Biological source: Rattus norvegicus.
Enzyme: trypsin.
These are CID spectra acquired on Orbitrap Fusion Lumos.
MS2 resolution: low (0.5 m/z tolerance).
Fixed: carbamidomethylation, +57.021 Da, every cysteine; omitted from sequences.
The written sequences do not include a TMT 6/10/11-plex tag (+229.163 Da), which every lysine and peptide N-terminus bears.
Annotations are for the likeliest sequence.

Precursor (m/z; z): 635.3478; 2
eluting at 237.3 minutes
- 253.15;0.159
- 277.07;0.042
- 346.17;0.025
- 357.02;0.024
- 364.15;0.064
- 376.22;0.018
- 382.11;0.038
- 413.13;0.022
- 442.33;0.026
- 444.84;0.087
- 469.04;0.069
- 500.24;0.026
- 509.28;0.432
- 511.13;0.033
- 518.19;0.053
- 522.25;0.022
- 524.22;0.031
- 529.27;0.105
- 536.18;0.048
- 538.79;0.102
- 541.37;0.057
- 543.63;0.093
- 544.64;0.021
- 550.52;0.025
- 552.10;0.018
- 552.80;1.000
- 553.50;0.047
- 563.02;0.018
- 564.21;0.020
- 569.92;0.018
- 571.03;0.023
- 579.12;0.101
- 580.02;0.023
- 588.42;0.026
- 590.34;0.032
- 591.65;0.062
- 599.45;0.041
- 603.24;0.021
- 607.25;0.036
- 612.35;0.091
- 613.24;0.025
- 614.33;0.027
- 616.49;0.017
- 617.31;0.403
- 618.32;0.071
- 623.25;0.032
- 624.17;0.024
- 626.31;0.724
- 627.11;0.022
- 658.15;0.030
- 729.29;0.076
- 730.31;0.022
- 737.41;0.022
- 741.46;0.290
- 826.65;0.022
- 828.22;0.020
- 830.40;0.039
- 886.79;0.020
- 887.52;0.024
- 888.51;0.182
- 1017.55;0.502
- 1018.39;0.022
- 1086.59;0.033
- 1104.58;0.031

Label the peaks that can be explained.
253.15 y2+ +SF; 382.11 y3+ +E; 529.27 y4+ +F; 658.15 y5+ +E; 729.29 y6+ +A; 442.33 b2+ +VI; 541.37 b3+ +V; 612.35 b4+ +A; 741.46 b5+ +E; 888.51 b6+ +F; 1017.55 b7+ +E; 1104.58 b8+ +S; 364.15 y3-H2O+; 511.13 y4-H2O+; 1086.59 b8-H2O+; 626.31 p-H2O++; 613.24 b4+ isotope; 730.31 y6+ isotope; 1018.39 b7+ isotope

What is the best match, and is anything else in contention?
VIVAEFESF [confident, 99%]

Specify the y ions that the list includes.
y2, y3, y4, y5 and y6.